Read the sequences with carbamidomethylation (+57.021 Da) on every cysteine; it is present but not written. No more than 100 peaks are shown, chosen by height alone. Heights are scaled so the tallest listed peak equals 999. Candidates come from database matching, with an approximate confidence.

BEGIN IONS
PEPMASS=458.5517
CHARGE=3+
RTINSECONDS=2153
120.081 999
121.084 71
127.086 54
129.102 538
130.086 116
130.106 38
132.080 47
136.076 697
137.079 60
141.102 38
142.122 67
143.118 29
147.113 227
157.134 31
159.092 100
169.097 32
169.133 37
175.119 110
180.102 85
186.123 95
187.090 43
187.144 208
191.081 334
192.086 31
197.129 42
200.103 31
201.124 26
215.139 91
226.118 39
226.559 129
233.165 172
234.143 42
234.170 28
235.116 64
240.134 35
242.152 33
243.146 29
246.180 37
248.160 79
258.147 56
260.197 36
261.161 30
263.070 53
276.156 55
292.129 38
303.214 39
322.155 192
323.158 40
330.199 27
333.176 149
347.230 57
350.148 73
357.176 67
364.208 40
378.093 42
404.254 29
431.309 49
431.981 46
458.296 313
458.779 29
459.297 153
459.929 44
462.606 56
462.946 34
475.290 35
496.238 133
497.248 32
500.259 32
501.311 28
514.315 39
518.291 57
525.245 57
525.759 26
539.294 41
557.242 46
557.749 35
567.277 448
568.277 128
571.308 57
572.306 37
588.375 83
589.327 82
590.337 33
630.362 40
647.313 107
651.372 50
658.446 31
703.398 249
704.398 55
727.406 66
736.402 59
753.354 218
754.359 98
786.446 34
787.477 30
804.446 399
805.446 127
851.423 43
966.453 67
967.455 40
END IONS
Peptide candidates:
1) FLM[+15.9949]DDFANKEK, probability 99%
Mods: oxidation on M3
Elemental formula: C61H92N14O20S
Share of listed intensity explained: 29%
Source protein: Chemotaxis signal transduction protein (Ferpe_1035, H9UCA0)
Location: 81-91
Precursor neutral mass: 1372.633 Da
Annotation:
imm F: 120.081
imm F 13C: 121.084
y_1-H2O: 129.102
y_1-NH3: 130.086
y_1-H2O 13C: 130.106
y_1: 147.113
a_2: 233.165
a_2 13C: 234.170
b_2-H2O: 243.146
y_2-H2O: 258.147
b_2: 261.161
y_2: 276.156
y_3: 404.254
y_4: 518.291
y_9-CH4SO^2: 525.245
y_9^2: 557.242
y_9^2 13C: 557.749
y_5: 589.327
y_6: 736.402
y_7: 851.423
y_8: 966.453
y_8 13C: 967.455
Further peaks fit a co-eluting peptide: ITDLQLSK/2 at m/z 459.27, with b_2 215.139, y_2 234.143, y_3 347.230, y_4 475.290, b_5 571.308, y_5 588.375, y_6 703.398, y_7 804.446

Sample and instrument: The sample analysed here came from Fervidobacterium pennivorans DSM 9078. Enzyme used for proteolysis: trypsin. Spectrometer: Orbitrap Exploris 480.